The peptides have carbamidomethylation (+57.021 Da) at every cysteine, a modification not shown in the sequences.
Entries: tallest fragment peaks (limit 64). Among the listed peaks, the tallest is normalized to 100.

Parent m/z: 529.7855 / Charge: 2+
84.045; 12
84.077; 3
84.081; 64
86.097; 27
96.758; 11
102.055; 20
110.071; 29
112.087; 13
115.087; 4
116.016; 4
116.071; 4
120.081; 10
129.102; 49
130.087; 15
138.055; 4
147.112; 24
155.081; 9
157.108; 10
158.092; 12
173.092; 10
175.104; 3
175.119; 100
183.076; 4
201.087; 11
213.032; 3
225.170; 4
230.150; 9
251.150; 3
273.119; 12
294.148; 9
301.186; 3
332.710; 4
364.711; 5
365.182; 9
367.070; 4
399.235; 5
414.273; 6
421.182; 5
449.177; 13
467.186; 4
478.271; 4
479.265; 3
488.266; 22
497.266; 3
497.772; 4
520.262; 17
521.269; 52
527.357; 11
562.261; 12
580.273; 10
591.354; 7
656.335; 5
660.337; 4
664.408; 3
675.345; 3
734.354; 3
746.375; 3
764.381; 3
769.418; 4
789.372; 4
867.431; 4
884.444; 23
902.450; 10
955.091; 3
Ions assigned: y1+ +R (175.12), y6+ (789.37), y7+ +L (902.45), b3+ +RLE (399.24), b5+ +EQ (656.34), b6+ +L (769.42), b7+ +D (884.44), y1-H2O+ (157.11), y1-NH3+ (158.09), y2-NH3+ (273.12), precursor-NH3++ (521.27), E-H2O immonium (84.05), L/I immonium (86.10), E immonium (102.06), R-NH3 immonium (112.09)
ID: RLEEQLDR
Conf.: very high, 99%
Modified residues: none; Matched intensity: 40%; Backbone bonds with an ion: 6 of 7; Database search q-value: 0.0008; Protein: Beta-catenin-interacting ICAT domain-containing protein (TRIADDRAFT_27286, B3RZU2)
Further peaks fit a co-eluting peptide: EAEHLIAM[Oxidation]K, 2+, precursor 529.27. Ions: y1+ (147.11), b2+ (201.09), y2+ (294.15), y3+ (365.18), b4+ (467.19), y4+ (478.27), b5+ (580.27), y5+ (591.35)

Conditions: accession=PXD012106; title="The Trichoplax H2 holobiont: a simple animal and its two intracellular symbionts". The sample was prepared from Trichoplax sp. H2. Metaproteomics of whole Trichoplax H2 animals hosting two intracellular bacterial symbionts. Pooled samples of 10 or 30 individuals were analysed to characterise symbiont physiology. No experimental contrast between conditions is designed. Recorded for this sample: material: whole animals. Proteins were cut into peptides with trypsin. Instrument and fragmentation method: Q Exactive, HCD.